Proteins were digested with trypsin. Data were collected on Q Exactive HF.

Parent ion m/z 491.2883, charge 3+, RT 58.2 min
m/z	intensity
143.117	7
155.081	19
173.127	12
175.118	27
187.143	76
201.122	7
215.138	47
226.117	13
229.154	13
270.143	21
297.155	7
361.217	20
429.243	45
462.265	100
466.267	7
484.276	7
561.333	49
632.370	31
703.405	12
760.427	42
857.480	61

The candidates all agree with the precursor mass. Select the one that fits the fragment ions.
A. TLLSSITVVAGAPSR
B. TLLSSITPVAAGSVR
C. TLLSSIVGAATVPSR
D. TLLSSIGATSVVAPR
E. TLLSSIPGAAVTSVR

Pick E, TLLSSIPGAAVTSVR.

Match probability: 0.99
What each peak is: 175.12 y1; 361.22 y3; 462.27 y4; 561.33 y5; 632.37 y6; 703.41 y7; 760.43 y8; 857.48 y9; 429.24 y9^2; 215.14 b2; 484.28 b5-H2O; 187.14 a2; 155.08 internal PG; 173.13 internal LS-CO; 201.12 internal LS; 226.12 internal PGA; 297.16 internal PGAA